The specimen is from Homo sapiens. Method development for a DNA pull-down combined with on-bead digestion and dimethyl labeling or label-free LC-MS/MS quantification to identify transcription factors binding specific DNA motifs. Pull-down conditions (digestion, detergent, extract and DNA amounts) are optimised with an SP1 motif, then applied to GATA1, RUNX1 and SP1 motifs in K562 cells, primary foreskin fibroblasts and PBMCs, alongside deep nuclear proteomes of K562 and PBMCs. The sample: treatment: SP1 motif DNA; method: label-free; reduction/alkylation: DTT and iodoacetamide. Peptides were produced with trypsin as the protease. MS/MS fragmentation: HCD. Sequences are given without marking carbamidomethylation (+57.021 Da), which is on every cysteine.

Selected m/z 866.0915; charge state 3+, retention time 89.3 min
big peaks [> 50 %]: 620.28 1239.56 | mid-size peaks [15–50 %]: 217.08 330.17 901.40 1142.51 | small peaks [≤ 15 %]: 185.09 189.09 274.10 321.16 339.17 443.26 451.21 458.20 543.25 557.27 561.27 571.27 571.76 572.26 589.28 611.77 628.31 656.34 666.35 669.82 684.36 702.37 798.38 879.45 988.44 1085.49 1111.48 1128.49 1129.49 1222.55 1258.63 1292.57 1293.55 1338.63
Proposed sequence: SEIISTAPSSWVVPGPSPNEENNGK, very likely, 90%
Elemental formula: C112H174N30O41; Calculated mass: 2595.2453 Da; Share of listed intensity explained: 85%; Bonds covered: 10 of 24; Protein's organism: Homo sapiens; Residues the ladder does not order: S1-E2, I4-A7, P8-V12, P18-E20, E21-K25
Ions assigned: 185.09 internal PS | 189.09 a2 | 217.08 b2 | 330.17 b3 | 339.17 internal PGPS | 451.21 y8++ | 458.20 internal PSSW | 543.25 y10++ | 557.27 internal PSSWV | 561.27 y5 | 571.76 y11++ | 572.26 y11++ 13C | 611.77 y12-NH3++ | 620.28 y12++ | 656.34 internal PSSWVV | 669.82 y13++ | 684.36 b7-H2O | 702.37 b7 | 901.40 y8 | 988.44 y9 | 1085.49 y10 | 1142.51 y11 | 1222.55 y12-NH3 | 1239.56 y12 | 1258.63 b12 | 1338.63 y13